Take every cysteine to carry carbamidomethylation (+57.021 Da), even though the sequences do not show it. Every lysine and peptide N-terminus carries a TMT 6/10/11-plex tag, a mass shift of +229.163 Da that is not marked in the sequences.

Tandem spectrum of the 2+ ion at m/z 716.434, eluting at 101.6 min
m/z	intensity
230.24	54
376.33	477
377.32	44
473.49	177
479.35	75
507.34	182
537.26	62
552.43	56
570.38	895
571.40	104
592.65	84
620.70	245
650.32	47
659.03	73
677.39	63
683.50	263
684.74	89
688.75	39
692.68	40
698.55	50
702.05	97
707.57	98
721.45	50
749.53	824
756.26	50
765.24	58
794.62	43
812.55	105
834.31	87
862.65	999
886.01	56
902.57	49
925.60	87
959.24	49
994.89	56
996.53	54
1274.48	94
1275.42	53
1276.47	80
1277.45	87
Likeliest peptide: GGYIELPPK (99%)
PTMs: only the fixed ones
Chemical formula: C62[13C]8H112N12[15N]2O17
Calculated monoisotopic mass: 1430.8539 Da
Share of listed intensity explained: 76%
Taxon: Homo sapiens
Precursor neutral mass: 1430.853 Da
Residues whose order the peaks leave open: G1-Y3
Peaks accounted for: 376.33 y1; 377.32 y1 iso1; 473.49 y2; 479.35 a3; 507.34 b3; 552.43 y3-18; 570.38 y3; 571.40 y3 iso1; 620.70 b4; 683.50 y4; 707.57 precursor-18^2; 721.45 a5; 749.53 b5; 794.62 y5-18; 812.55 y5; 862.65 b6; 925.60 y6

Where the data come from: Sample: Homo sapiens. Experimental condition: run type: fraction series; material: hiPSC-derived pancreatic endocrine cells and adult pancreatic islets (mixed in TMT pool); extract: basic pH reversed-phase peptide fraction. Enzyme used for proteolysis: trypsin. The mass spectrometer used was Orbitrap Fusion, with CID as the fragmentation method. Expect fragment mass errors of up to 0.5 m/z.